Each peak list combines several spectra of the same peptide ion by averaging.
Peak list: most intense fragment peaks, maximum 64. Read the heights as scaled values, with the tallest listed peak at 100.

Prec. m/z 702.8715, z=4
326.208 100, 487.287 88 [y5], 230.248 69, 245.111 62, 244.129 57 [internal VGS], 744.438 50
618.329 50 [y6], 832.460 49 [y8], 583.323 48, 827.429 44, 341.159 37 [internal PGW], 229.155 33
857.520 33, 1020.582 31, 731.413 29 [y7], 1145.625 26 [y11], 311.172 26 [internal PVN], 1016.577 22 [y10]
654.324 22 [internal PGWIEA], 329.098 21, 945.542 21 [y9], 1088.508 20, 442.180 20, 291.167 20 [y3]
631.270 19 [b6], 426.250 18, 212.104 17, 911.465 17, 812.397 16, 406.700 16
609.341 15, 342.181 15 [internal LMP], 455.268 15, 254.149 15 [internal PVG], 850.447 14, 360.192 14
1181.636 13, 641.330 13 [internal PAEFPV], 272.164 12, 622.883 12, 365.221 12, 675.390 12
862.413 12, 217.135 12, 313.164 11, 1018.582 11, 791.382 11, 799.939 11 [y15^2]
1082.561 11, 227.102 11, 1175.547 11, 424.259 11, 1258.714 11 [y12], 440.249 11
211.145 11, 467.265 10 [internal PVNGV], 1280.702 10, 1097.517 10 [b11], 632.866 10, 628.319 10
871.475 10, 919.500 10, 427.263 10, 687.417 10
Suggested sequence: GEPAEFPVNGVIPGWIEALTLMPVGSK
How sure: 90%
Modifications: none; Chemical formula: C130H202N30O37S; Matched intensity: 37%; From protein: FKBP-type 22 kDa peptidyl-prolyl cis-trans isomerase (fklB, P0A9L3); Organism: Escherichia coli

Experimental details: Sample source (organism): Escherichia coli. Fragmentation: HCD.